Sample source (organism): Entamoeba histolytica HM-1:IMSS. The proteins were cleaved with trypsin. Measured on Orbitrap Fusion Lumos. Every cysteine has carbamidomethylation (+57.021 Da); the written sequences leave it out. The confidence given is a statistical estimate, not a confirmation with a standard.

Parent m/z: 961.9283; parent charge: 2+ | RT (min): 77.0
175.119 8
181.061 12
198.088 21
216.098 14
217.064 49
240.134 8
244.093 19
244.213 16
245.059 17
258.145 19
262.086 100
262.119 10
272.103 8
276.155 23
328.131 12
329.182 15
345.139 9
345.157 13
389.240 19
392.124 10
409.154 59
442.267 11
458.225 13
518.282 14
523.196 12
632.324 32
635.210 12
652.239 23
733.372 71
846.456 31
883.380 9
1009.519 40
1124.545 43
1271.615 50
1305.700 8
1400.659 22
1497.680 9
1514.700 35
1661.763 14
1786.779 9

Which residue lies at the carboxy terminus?
Lysine, symbol K.

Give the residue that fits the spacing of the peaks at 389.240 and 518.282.
The gap amounts to 129.042; the matching residue is glutamate (E) at residue mass 129.043.

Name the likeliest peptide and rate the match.
M[+15.9949]NFNEFDYITNEIEK, 99%

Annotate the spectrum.
mz,ion
198.09,b2-CH4SO
216.10,internal-TN
244.09,internal-NE
245.06,b2-NH3
258.15,y2-H2O
262.09,b2
262.12,internal-NF
276.16,y2
329.18,internal-ITN
345.14,internal-TNE
345.16,b3-CH4SO
389.24,y3
392.12,b3-NH3
409.15,b3
458.23,internal-ITNE
518.28,y4
523.20,b4
632.32,y5
635.21,b5-NH3
652.24,b5
733.37,y6
846.46,y7
1009.52,y8
1124.55,y9
1271.62,y10
1400.66,y11
1497.68,y12-NH3
1514.70,y12
1661.76,y13

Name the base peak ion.
The identity of the m/z 262.086 peak is b2: the first 2 residues (MN), charge 1+.

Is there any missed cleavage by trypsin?
Zero.

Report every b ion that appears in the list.
b2, b3, b4 and b5.